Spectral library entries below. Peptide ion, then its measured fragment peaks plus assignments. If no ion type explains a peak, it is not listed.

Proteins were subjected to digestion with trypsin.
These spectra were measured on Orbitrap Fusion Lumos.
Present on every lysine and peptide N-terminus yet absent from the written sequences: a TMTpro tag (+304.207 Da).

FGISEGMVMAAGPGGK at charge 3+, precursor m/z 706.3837
203.0842 : 5 (int MA),
231.1154 : 5 (int MV),
274.1028 : 6 (int SEG),
305.2149 : 9 (cleaved tag),
331.7108 : 49 (y4 2+),
360.2216 : 13 (y5 2+),
451.3192 : 34 (y1),
452.2824 : 23 (b1),
508.3401 : 19 (y2),
509.3039 : 7 (b2),
565.3613 : 46 (y3),
622.3865 : 32 (b3),
662.4145 : 72 (y4),
691.4082 : 5 (b4-H2O),
709.4226 : 9 (b4),
719.4350 : 60 (y5),
790.4728 : 20 (y6),
838.4595 : 12 (b5),
861.5073 : 7 (y7),
895.4819 : 100 (b6),
992.5468 : 4 (y8),
998.5299 : 9 (a7),
1026.5231 : 79 (b7),
1125.5891 : 33 (b8),
1256.6292 : 8 (b9),
1327.6646 : 5 (b10)
ID confidence: 0.99

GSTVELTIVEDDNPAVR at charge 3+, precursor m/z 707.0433
215.1383 : 15 (int LT),
305.2137 : 15 (cleaved tag),
425.2495 : 13 (y4-NH3),
442.2749 : 21 (y4),
449.2676 : 9 (b2),
550.3145 : 43 (b3),
556.3165 : 34 (y5),
649.3823 : 52 (b4),
671.3452 : 29 (y6),
778.4244 : 100 (b5),
786.3746 : 24 (y7),
891.5059 : 18 (b6),
897.4075 : 10 (y8-H2O),
915.4125 : 51 (y8),
974.5485 : 49 (b7-H2O),
992.5535 : 10 (b7),
1014.4822 : 57 (y9)
ID confidence: 0.99

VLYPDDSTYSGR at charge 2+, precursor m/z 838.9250
175.1179 : 7 (y1),
302.1436 : 8 (y3-NH3),
305.2124 : 16 (cleaved tag),
319.1696 : 7 (y3),
328.1108 : 7 (int PDD),
376.2873 : 24 (a1),
404.2814 : 56 (b1),
482.2320 : 7 (y4),
517.3651 : 45 (b2),
583.2796 : 6 (y5),
652.4294 : 11 (a3),
670.3127 : 100 (y6),
680.4291 : 41 (b3),
785.3390 : 65 (y7),
892.5052 : 11 (b5),
900.3619 : 4 (y8),
980.3915 : 8 (y9-NH3),
997.4161 : 53 (y9),
1007.5283 : 8 (b6),
1142.4801 : 4 (y10-H2O),
1160.4877 : 23 (y10),
1273.5653 : 44 (y11)
ID confidence: 0.99